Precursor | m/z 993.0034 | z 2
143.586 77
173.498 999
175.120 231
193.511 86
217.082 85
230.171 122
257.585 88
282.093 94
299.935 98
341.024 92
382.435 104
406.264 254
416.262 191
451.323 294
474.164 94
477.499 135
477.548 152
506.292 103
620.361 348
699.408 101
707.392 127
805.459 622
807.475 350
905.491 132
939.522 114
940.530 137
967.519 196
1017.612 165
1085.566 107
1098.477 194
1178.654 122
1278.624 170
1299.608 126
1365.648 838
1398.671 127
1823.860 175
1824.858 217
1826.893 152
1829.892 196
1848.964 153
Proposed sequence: (+304.21)-TVDSPTC(+57.02)DFLELQR
Chance of being right: 99%
Runners-up: none found
PTMs: a TMTpro tag on the N-terminus and carbamidomethylation on C7
Formula: C79[13C]7H138N20[15N]2O29S
Theoretical neutral mass: 1983.9896 Da
Backbone bonds with an ion: 7 of 13
Protein match: Cell cycle and apoptosis regulator protein 2 (Ccar2, Q8VDP4)
Observed mass: 1983.992 Da
Specificity: one end was not made by the enzyme
Residues whose order the peaks leave open: V2-D3, P5-T6, C7-D8, F9-E11, L12-Q13
Peak assignments:
* 175.12 = y1
* 406.26 = b1
* 416.26 = y3
* 474.16 = int(PTC(+57.02)D)
* 620.36 = b3
* 707.39 = b4
* 805.46 = y6
* 905.49 = b6
* 1278.62 = y10
* 1365.65 = y11

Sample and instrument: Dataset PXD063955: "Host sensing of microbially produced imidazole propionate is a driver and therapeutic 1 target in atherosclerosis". Origin (species): Mus musculus. The digestion used trypsin. Note that the data were acquired on Orbitrap Fusion with HCD fragmentation.